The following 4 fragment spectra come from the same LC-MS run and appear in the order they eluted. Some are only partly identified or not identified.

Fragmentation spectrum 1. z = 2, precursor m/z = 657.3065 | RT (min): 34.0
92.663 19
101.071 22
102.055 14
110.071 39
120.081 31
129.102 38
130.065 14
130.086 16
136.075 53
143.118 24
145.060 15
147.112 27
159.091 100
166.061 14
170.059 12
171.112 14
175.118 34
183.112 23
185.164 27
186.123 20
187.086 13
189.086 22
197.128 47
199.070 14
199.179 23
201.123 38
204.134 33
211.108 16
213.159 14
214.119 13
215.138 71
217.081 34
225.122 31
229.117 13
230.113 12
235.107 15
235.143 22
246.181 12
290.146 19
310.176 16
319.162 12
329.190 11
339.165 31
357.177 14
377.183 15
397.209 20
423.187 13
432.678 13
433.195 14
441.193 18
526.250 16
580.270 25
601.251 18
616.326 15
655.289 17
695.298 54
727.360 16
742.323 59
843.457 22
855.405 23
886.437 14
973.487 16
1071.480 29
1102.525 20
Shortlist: {"ELDTLSEESYK": 0.99}
Precursor error: -3.8 ppm | Share of listed intensity explained: 29% | Order not fixed by the main ion series: E1-L2, D3-T4
Labelled peaks:
92.663 19 none
101.071 22 none
102.055 14 a1
110.071 39 none
120.081 31 none
129.102 38 y1-H2O
130.065 14 none
130.086 16 y1-NH3
136.075 53 Y immonium
143.118 24 none
145.060 15 none
147.112 27 y1
159.091 100 none
166.061 14 none
170.059 12 none
171.112 14 none
175.118 34 none
183.112 23 none
185.164 27 none
186.123 20 none
187.086 13 none
189.086 22 none
197.128 47 none
199.070 14 none
199.179 23 none
201.123 38 none
204.134 33 none
211.108 16 none
213.159 14 none
214.119 13 none
215.138 71 a2
217.081 34 none
225.122 31 b2-H2O
229.117 13 none
230.113 12 none
235.107 15 none
235.143 22 none
246.181 12 none
290.146 19 none
310.176 16 y2
319.162 12 none
329.190 11 none
339.165 31 none
357.177 14 none
377.183 15 none
397.209 20 y3
423.187 13 none
432.678 13 none
433.195 14 none
441.193 18 b4-H2O
526.250 16 y4
580.270 25 none
601.251 18 none
616.326 15 none
655.289 17 y5
695.298 54 none
727.360 16 none
742.323 59 y6
843.457 22 none
855.405 23 y7
886.437 14 none
973.487 16 none
1071.480 29 y9
1102.525 20 none

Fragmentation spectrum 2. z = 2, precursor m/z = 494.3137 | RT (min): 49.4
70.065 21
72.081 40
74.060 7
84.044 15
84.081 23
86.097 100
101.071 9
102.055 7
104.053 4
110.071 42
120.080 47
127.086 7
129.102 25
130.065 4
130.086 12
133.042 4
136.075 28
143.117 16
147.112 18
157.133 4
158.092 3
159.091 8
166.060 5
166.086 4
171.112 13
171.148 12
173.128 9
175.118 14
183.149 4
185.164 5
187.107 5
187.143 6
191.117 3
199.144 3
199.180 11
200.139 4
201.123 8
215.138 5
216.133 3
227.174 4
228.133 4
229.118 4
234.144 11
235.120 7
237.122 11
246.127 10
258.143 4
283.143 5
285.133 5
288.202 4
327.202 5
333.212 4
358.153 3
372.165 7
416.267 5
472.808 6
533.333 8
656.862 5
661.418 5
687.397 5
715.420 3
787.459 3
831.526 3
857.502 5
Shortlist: {"(carb)-LGLKSLVSK": 0.65}
Labelled peaks:
70.065 21 none
72.081 40 V immonium
74.060 7 none
84.044 15 none
84.081 23 K-NH3 immonium
86.097 100 L/I immonium
101.071 9 none
102.055 7 none
104.053 4 none
110.071 42 none
120.080 47 none
127.086 7 none
129.102 25 a1
130.065 4 none
130.086 12 y1-NH3
133.042 4 none
136.075 28 none
143.117 16 none
147.112 18 y1
157.133 4 none
158.092 3 none
159.091 8 none
166.060 5 none
166.086 4 none
171.112 13 none
171.148 12 none
173.128 9 none
175.118 14 none
183.149 4 none
185.164 5 none
187.107 5 none
187.143 6 none
191.117 3 none
199.144 3 none
199.180 11 none
200.139 4 none
201.123 8 none
215.138 5 y4-NH3++
216.133 3 y2-H2O
227.174 4 none
228.133 4 none
229.118 4 none
234.144 11 y2
235.120 7 none
237.122 11 none
246.127 10 none
258.143 4 none
283.143 5 none
285.133 5 none
288.202 4 none
327.202 5 b3
333.212 4 y3
358.153 3 none
372.165 7 none
416.267 5 y8++
472.808 6 none
533.333 8 none
656.862 5 none
661.418 5 y6
687.397 5 none
715.420 3 none
787.459 3 none
831.526 3 y8
857.502 5 none

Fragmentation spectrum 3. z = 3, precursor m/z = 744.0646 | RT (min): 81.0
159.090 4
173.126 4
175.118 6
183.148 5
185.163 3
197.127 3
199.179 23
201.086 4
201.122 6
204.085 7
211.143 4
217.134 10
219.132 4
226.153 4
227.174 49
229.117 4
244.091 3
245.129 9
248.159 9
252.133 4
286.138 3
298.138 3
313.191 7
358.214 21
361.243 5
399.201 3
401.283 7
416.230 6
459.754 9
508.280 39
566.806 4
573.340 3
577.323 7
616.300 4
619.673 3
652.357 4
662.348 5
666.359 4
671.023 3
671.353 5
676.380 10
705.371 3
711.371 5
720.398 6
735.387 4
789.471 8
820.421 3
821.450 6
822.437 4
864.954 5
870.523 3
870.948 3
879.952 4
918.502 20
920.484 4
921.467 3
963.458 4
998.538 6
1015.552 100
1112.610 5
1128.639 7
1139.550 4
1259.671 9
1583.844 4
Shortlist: {"ILVDVEKVDWDK(carb)AWEITK": 0.35}
Labelled peaks:
159.090 4 W immonium
173.126 4 none
175.118 6 none
183.148 5 none
185.163 3 none
197.127 3 none
199.179 23 a2
201.086 4 none
201.122 6 none
204.085 7 none
211.143 4 none
217.134 10 none
219.132 4 none
226.153 4 none
227.174 49 b2
229.117 4 none
244.091 3 none
245.129 9 none
248.159 9 y2
252.133 4 none
286.138 3 none
298.138 3 none
313.191 7 none
358.214 21 none
361.243 5 y3
399.201 3 none
401.283 7 none
416.230 6 none
459.754 9 y7++
508.280 39 none
566.806 4 none
573.340 3 none
577.323 7 none
616.300 4 none
619.673 3 none
652.357 4 none
662.348 5 none
666.359 4 none
671.023 3 none
671.353 5 none
676.380 10 none
705.371 3 none
711.371 5 none
720.398 6 none
735.387 4 none
789.471 8 none
820.421 3 none
821.450 6 none
822.437 4 none
864.954 5 none
870.523 3 none
870.948 3 b14++
879.952 4 none
918.502 20 y7
920.484 4 none
921.467 3 none
963.458 4 none
998.538 6 none
1015.552 100 none
1112.610 5 none
1128.639 7 none
1139.550 4 none
1259.671 9 none
1583.844 4 none

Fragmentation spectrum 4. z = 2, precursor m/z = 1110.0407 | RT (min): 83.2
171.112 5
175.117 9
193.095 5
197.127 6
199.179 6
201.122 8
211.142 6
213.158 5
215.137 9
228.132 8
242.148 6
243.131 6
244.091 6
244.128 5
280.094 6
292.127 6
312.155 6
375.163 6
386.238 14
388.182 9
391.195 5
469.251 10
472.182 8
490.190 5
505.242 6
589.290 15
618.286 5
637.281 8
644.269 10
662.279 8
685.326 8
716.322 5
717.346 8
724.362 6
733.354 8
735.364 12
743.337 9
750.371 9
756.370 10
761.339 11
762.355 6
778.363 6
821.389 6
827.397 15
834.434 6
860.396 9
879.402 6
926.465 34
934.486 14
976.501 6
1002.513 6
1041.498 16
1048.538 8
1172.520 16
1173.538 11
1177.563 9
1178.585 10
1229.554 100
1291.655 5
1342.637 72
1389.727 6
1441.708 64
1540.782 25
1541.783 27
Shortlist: {"AGYTDK(carb)VVIGMDVAASEFFR": 0.90}
Precursor error: -2.7 ppm | Share of listed intensity explained: 64% | Species: Homo sapiens | Order not fixed by the main ion series: A1-Y3, T4-K6, S16-E17
Labelled peaks:
171.112 5 IG internal
175.117 9 y1
193.095 5 none
197.127 6 none
199.179 6 none
201.122 8 none
211.142 6 none
213.158 5 VI internal
215.137 9 none
228.132 8 none
242.148 6 VAA internal
243.131 6 none
244.091 6 none
244.128 5 none
280.094 6 none
292.127 6 b3
312.155 6 none
375.163 6 b4-H2O
386.238 14 none
388.182 9 TDK(carb) internal
391.195 5 none
469.251 10 y3
472.182 8 none
490.190 5 b5-H2O
505.242 6 none
589.290 15 none
618.286 5 none
637.281 8 none
644.269 10 none
662.279 8 b6-NH3
685.326 8 y5
716.322 5 none
717.346 8 none
724.362 6 none
733.354 8 none
735.364 12 none
743.337 9 none
750.371 9 a7
756.370 10 y6
761.339 11 b7-NH3
762.355 6 none
778.363 6 b7
821.389 6 none
827.397 15 y7
834.434 6 none
860.396 9 b8-NH3
879.402 6 none
926.465 34 y8
934.486 14 none
976.501 6 none
1002.513 6 none
1041.498 16 y9
1048.538 8 none
1172.520 16 y10
1173.538 11 none
1177.563 9 none
1178.585 10 b11
1229.554 100 y11
1291.655 5 none
1342.637 72 y12
1389.727 6 none
1441.708 64 y13
1540.782 25 y14
1541.783 27 y14 iso1

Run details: Species of origin: Homo sapiens. Saliva from people presenting with symptoms suggestive of tuberculosis was profiled by label-free shotgun proteomics to find candidate diagnostic protein biomarkers. Eleven confirmed TB cases were age-matched with eleven patients with other respiratory diseases, and pooled TB and non-TB samples were also run. The sample: material: saliva. Enzyme: trypsin. Instrument: Q Exactive, HCD.